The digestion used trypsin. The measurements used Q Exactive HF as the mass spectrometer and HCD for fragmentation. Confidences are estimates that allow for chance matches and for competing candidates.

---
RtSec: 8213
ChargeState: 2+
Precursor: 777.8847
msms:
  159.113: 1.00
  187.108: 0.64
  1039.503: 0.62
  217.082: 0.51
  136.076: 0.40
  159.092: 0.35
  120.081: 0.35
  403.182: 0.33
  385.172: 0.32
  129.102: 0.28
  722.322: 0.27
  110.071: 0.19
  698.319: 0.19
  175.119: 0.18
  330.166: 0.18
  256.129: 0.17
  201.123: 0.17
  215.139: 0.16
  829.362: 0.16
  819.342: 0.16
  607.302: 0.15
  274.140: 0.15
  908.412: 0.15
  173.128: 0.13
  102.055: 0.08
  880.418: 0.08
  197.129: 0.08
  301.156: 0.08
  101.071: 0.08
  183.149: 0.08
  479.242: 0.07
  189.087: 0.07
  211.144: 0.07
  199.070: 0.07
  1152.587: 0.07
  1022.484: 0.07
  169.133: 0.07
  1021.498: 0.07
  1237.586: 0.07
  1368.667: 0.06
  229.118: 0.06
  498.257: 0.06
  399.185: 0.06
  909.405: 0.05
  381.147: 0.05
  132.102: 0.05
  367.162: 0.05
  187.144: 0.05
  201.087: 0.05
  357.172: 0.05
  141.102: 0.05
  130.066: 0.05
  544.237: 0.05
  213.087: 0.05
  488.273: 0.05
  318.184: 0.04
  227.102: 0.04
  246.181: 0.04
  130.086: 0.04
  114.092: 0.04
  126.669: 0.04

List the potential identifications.
SVSELPIMHQDWL (0.99)

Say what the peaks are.
101.071 [imm(Q)], 102.055 [imm(E)], 110.071 [imm(H)], 114.092 [y1-H2O], 132.102 [y1], 159.092 [imm(W)], 159.113 [a2], 183.149 [internal-LP-CO], 187.108 [b2], 189.087 [internal-SE-CO], 199.070 [internal-SE-H2O], 211.144 [internal-LP], 217.082 [internal-SE], 256.129 [b3-H2O], 274.140 [b3], 318.184 [y2], 330.166 [internal-SEL], 385.172 [b4-H2O], 403.182 [b4], 479.242 [internal-PIMH], 498.257 [b5-H2O], 544.237 [y4-NH3], 607.302 [internal-PIMHQ], 698.319 [y5], 829.362 [y6], 1021.498 [y8-H2O], 1022.484 [y8-NH3], 1039.503 [y8], 1152.587 [y9], 1237.586 [b11], 1368.667 [y11]

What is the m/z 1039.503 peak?
Peak m/z 1039.503 -> y8: the last 8 residues (PIMHQDWL), charge 1+.

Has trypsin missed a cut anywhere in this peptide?
No.

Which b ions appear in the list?
b2, b3, b4 and b11.